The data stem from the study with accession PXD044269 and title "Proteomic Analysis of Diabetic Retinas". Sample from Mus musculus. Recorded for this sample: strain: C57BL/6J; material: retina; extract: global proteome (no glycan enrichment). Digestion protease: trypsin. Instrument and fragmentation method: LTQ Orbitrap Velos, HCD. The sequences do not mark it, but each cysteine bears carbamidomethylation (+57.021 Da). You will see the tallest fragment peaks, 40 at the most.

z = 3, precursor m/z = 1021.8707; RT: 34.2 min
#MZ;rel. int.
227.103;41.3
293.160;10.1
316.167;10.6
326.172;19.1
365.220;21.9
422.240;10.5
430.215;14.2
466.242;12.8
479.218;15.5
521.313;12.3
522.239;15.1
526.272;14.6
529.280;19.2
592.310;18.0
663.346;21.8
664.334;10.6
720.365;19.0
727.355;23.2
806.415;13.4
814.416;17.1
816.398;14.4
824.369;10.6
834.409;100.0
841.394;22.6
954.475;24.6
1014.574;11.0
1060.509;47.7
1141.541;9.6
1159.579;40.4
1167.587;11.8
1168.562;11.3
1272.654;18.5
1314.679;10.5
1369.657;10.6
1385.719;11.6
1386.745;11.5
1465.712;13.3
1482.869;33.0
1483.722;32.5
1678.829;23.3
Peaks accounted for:
227.103: internal PE
293.160: b2
316.167: internal PAF
326.172: internal PEV
365.220: internal PVPA
466.242: b9++
479.218: b4
522.239: b10-NH3++
526.272: y5
529.280: internal PAFNV
592.310: b5
663.346: b6
720.365: b7
727.355: y8
806.415: a8
816.398: b8-H2O
824.369: y9-NH3
834.409: b8
841.394: y9
954.475: y10
1060.509: b10
1159.579: b11
1167.587: y12
1272.654: b12
1314.679: y13
1385.719: b13
1465.712: y15-NH3
Best match: [Acetyl]-HIADLAGNPEVILPVPAFNVINGGSHAGNK 85%
Mods: acetylation on the N-terminus
Precursor error: -1.1 ppm
Explained intensity: 74%
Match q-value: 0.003